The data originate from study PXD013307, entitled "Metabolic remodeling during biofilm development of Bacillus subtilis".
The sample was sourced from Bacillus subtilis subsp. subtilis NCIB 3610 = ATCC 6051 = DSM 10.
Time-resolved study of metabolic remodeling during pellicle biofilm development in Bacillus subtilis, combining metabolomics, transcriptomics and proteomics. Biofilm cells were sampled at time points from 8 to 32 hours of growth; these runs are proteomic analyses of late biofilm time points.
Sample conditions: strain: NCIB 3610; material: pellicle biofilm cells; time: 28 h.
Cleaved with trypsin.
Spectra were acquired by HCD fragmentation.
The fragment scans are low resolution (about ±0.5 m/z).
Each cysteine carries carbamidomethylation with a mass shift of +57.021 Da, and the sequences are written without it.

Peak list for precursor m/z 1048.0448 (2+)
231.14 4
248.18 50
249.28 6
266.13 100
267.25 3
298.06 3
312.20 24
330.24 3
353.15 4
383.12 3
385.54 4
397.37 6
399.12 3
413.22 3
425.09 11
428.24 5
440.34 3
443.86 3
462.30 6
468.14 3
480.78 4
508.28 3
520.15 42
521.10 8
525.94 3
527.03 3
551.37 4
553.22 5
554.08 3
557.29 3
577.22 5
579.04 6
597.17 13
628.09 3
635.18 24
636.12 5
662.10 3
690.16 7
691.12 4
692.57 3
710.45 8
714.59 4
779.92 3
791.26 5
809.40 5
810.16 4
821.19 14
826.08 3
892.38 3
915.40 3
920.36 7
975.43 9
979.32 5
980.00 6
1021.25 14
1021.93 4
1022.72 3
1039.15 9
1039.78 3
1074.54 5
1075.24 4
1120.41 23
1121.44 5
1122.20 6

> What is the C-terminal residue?
R, that is, arginine.

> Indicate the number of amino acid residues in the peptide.
21 amino acid residues.

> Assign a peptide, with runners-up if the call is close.
* HKPVDITAIVTVADDGGSSGR (99%)

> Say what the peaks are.
266.13 (b2), 248.18 (b2-H2O), 520.15 (y6), 635.18 (y7), 1120.41 (y12), 1021.25 (y11), 821.19 (y9), 1039.15 (p-H2O²⁺), 975.43 (b9), 521.10 (y6 M+1), 920.36 (y10), 462.30 (b4), 1121.44 (y12 M+1), 577.22 (b5), 636.12 (y7 M+1), 791.26 (b7), 1074.54 (b10), 915.40 (y19²⁺)

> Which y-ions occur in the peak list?
y6, y7, y9, y10, y11, y12 and y19.

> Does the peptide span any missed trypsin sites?
None.

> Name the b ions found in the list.
b2, b4, b5, b7, b9 and b10.